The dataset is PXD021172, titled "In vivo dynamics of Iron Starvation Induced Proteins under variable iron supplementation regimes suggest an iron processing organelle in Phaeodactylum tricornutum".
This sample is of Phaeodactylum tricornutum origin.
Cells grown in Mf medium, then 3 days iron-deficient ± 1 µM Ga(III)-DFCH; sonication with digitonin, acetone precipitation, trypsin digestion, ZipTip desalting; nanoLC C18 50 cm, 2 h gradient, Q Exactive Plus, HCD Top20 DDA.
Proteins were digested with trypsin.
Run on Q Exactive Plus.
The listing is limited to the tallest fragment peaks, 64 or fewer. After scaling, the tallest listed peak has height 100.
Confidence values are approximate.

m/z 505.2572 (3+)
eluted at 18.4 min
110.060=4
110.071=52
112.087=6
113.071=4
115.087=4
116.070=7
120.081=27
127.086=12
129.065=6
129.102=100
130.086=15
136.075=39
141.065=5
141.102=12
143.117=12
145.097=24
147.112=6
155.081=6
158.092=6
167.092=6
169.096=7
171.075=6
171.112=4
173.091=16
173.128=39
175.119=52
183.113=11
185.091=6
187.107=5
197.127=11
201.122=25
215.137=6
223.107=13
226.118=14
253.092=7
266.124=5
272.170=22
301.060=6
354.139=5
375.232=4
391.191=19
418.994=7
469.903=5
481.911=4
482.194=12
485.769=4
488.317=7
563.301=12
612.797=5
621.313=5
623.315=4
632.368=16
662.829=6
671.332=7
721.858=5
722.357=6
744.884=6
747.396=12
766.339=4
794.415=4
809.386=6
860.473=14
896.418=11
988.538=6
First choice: ATTDHQLDKLTDR, probability 99%
Formula: C62H104N20O24
Calculated monoisotopic mass: 1512.7532 Da
Error: -2.3 ppm
Matched intensity: 36%
Source protein: ABC transporter domain-containing protein (PHATRDRAFT_31433, B7FRB6)
Residues: 166-178
Species: Phaeodactylum tricornutum
Observed mass: 1512.750 Da
Matched peaks:
175.119 → y1
391.191 → y3
632.368 → y5
747.396 → y6
860.473 → y7
988.538 → y8
563.301 → y9 2+
671.332 → y11 2+
721.858 → y12 2+
173.091 → b2
158.092 → y1-NH3
485.769 → y8-H2O 2+
662.829 → y11-NH3 2+
155.081 → b2-H2O
145.097 → a2
354.139 → TDH internal
482.194 → TDHQ internal
110.071 → imm(H)
112.087 → imm(R-NH3)
722.357 → y12 2+ M+1